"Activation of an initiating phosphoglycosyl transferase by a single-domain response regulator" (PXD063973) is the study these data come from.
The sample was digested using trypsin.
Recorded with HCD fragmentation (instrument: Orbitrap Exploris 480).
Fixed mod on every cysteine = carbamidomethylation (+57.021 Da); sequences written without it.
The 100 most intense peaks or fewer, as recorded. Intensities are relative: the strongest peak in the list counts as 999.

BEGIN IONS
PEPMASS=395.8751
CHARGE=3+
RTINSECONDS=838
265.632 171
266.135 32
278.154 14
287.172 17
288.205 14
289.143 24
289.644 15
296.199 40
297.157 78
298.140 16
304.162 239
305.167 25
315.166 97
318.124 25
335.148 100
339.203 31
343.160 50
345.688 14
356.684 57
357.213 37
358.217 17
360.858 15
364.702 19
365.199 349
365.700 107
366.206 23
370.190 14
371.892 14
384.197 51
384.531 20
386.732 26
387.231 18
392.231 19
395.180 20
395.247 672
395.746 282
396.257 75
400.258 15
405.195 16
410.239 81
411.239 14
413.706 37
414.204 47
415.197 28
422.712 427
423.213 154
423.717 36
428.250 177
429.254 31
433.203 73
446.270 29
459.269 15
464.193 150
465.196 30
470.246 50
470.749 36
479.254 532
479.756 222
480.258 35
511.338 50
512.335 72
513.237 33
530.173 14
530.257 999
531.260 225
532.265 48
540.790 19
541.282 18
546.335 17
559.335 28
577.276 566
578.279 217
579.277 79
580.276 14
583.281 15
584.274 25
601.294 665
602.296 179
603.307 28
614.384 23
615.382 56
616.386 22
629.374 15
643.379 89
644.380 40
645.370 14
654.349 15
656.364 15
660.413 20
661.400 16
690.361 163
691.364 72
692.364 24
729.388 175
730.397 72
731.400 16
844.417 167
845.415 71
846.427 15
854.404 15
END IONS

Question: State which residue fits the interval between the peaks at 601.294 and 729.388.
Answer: Peak-to-peak difference 128.094; matches lysine (K), residue mass 128.095.

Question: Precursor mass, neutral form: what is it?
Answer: Subtract 1.00728 from the m/z and multiply the result by 3: 1184.603 Da.

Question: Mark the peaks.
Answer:
304.162 y2 +ER
433.203 y3 +E
530.257 y4 +P
265.632 y4²⁺
601.294 y5 +A
729.388 y6 +K
365.199 y6²⁺
844.417 y7 +D
422.712 y7²⁺
479.254 y8²⁺ +I
656.364 b6
415.197 y3-H2O
583.281 y5-H2O
356.684 y6-NH3²⁺
413.706 y7-H2O²⁺
470.246 y8-H2O²⁺
298.140 int(APE)
315.166 int(DKA)
357.213 int(IDK)
428.250 int(IDKA)
266.135 y4²⁺ M+1
305.167 y2 M+1
358.217 int(IDK) M+1
365.700 y6²⁺ M+1
423.213 y7²⁺ M+1
423.717 y7²⁺ M+2
429.254 int(IDKA) M+1
470.749 y8-H2O²⁺ M+1
479.756 y8²⁺ M+1
480.258 y8²⁺ M+2
531.260 y4 M+1
532.265 y4 M+2
602.296 y5 M+1
730.397 y6 M+1
731.400 y6 M+2
845.415 y7 M+1

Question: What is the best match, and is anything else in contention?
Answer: DLIDKAPEER
P(correct): 99%
Other candidates: nothing close

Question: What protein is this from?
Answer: Elongation factor Tu 2 (tuf2, Q1D776), residues 48 to 57; it is shared, with other genes numbering 1.